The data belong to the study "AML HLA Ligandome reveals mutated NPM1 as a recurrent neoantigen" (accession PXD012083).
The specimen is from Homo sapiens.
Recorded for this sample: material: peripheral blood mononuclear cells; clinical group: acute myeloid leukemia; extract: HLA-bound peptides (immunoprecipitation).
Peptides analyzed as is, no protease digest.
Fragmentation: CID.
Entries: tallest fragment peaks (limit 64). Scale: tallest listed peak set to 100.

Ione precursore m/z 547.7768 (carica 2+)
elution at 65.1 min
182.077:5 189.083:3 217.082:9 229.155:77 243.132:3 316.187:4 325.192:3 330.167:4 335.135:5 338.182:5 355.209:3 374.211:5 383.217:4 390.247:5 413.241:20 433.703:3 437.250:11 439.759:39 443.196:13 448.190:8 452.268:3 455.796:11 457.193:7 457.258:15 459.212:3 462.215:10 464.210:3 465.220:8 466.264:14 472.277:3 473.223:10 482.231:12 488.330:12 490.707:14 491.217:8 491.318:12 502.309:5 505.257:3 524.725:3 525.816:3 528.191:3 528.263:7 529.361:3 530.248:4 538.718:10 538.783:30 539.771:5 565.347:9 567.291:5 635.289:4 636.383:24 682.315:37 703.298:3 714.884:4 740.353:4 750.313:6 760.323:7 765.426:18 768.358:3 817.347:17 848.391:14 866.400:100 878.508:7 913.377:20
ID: TPRPDDPSPL
Estimated confidence: near certain, 99%
Alternatives: none
Modifications: none
Molecular formula: C47H75N13O17
Error: -1.2 ppm
Intensity explained: 42%
Bonds covered: 7 of 9
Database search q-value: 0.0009
Organism: Homo sapiens
Explained peaks: 866.40 b8 | 229.16 y2 | 682.32 b6 | 413.24 y4 | 848.39 b8-H2O | 482.23 b9²⁺ | 473.22 b9-H2O²⁺ | 528.26 y5 | 338.18 b3-NH3 | 567.29 b5 | 740.35 y7 | 316.19 y3 | 433.70 b8²⁺ | 452.27 b4 | 355.21 b3
Likely interfering peptide: GGYGGSRDYY/2 at m/z 547.73, with 335.14 b4 | 635.29 b7 | 750.31 b8 | 760.32 y6 | 817.35 y7 | 913.38 b9